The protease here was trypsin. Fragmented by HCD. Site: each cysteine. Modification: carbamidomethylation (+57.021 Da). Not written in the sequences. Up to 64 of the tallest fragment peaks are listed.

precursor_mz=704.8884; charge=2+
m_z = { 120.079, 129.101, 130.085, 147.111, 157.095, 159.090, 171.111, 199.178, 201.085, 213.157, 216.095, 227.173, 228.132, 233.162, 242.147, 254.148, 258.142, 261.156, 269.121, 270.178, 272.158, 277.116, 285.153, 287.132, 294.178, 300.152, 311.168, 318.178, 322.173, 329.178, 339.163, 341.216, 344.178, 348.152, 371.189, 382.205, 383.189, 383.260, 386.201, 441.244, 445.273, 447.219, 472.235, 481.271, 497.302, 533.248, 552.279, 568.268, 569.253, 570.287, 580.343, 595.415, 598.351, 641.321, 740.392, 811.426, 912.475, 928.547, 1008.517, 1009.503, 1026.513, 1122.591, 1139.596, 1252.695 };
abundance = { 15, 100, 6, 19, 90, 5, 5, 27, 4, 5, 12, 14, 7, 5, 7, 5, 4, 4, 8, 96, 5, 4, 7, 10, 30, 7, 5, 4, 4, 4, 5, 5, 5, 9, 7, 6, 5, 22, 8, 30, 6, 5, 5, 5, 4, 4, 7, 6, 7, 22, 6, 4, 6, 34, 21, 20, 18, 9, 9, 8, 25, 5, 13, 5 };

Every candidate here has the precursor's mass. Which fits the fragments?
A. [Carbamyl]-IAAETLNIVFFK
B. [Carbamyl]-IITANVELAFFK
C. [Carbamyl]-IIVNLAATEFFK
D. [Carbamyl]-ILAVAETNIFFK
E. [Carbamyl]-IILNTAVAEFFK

[Carbamyl]-IILNTAVAEFFK, option E. b and y ion matches: 6 for A, 7 for B, 8 for C, 8 for D and 15 for E.

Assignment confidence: 0.90
Fragment matches: 120.079 = F immonium, 129.101 = a1, 130.085 = y1-NH3, 147.111 = y1, 157.095 = b1, 171.111 = int(AV), 199.178 = int(IL-CO), 201.085 = int(AE), 216.095 = int(NT), 227.173 = int(IL), 228.132 = int(LN), 242.147 = int(AVA), 254.148 = int(TAV-H2O), 269.121 = int(NTA-H2O), 270.178 = b2, 272.158 = int(TAV), 277.116 = int(EF), 287.132 = int(NTA), 294.178 = y2, 300.152 = int(VAE), 311.168 = int(LNT-H2O), 329.178 = int(LNT), 341.216 = int(ILN), 348.152 = int(AEF), 371.189 = int(AVAE), 383.260 = b3, 386.201 = int(NTAV), 441.244 = y3, 447.219 = int(VAEF), 497.302 = b4, 552.279 = y4-H2O, 570.287 = y4, 580.343 = b5-H2O, 598.351 = b5, 641.321 = y5, 740.392 = y6, 811.426 = y7, 912.475 = y8, 1026.513 = y9, 1139.596 = y10